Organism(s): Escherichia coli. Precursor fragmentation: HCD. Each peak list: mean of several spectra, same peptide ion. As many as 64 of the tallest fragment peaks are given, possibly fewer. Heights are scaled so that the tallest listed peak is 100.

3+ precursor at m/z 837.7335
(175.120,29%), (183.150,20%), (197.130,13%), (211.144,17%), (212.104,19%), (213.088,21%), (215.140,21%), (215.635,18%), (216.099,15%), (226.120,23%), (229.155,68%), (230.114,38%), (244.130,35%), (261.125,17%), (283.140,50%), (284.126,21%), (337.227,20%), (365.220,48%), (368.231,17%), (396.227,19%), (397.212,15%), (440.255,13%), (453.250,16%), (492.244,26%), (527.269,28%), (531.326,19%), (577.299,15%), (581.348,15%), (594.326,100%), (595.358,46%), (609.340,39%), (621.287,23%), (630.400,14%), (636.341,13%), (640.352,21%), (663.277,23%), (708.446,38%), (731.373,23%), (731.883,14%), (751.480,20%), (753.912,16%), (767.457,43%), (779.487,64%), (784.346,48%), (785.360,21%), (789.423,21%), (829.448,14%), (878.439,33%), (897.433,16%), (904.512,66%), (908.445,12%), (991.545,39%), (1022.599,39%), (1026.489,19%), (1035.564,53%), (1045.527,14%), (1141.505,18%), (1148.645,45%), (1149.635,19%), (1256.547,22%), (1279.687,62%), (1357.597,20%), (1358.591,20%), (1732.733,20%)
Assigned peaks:
y1 +R	175.12
y3 +WM	492.24
y4 +E	621.29
y5 +Y	784.35
y6 +L	897.43
y7 +E	1026.49
y8 +D	1141.51
y9 +D	1256.55
y10 +T	1357.60
y13 +PDY	1732.73
b5	595.36
b6 +I	708.45
b7 +A	779.49
b9 +PD	991.55
a7	751.48
int APD	284.13
int IAPD	397.21
y5 13C	785.36
y10 13C	1358.59
Plausible peptides:
* REPVIIAPDYTDDELYEWMR 99%
Formula: C113H167N27O36S; Calculated mass: 2510.1788 Da; Explained intensity: 29%; Bond coverage: 13 of 19; Source protein: Uncharacterized protein YdfC (ydfC, P21418); Protein positions: 4-23; Taxon: Escherichia coli; Order taken from the database: R1-I5, P8-D9, W18-M19